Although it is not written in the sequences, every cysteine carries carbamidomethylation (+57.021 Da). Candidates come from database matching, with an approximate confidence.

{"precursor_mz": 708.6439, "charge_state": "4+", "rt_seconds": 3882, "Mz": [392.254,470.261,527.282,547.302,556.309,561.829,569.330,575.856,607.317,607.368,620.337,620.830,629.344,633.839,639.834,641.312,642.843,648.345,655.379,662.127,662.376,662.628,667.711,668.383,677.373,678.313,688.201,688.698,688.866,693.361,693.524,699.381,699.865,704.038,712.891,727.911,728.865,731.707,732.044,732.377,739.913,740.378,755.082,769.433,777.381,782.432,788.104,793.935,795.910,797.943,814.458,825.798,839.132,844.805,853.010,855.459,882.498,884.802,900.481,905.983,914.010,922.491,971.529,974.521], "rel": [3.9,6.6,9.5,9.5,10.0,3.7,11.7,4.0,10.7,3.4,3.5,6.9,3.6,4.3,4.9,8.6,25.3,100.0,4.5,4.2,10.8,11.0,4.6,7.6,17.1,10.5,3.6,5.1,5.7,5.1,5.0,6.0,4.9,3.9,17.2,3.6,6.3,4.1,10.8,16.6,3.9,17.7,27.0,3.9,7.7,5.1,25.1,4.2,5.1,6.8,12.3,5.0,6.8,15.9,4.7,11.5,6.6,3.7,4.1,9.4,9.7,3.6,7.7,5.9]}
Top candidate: ADLGIVPQKVTDGLAIEPVRHARVGGY (99%)
Elemental formula: C126H207N37O37 | Theoretical neutral mass: 2830.5454 Da | Cleavages seen: 13 of 26 | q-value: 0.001 | From protein: Putative NADH:ubiquinone oxidoreductase 39 kDa subunit (CHLRE_10g434450v5, Q6V506) | Location: 347-373 | Protein's organism: Chlamydomonas reinhardtii | Neutral mass: 2830.546 Da
Peak annotations: y21^3 (755.082), y22^3 (788.104), y13^2 (712.891), y12^2 (677.373), y24^3 (844.805), b6 (569.330), y16^2 (855.459), y25^4 M+2 (662.628), y25^4 M+1 (662.376), y10^2 (556.309), y17^2 (905.983), y11^2 (620.830), y15^2 (797.943), y25^3 (882.498), b5 (470.261), y23^3 (825.798), y25^4 (662.127), b15^2 (739.913), y14^2 (769.433), b11^2 (561.829)

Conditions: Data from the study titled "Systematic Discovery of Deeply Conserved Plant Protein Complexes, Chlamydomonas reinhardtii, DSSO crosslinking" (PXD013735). Species of origin: Chlamydomonas reinhardtii. The sample: run type: fraction series; strain: UTEX 90; material: whole-cell native extract; treatment: DSSO crosslinking (0.5 mM, 1 hour); extract: size exclusion chromatography fraction of native extract; fraction: SEC fraction 6. The protein sample was treated with chymotrypsin for digestion. Spectra were acquired by CID fragmentation; the instrument was Orbitrap Fusion Lumos.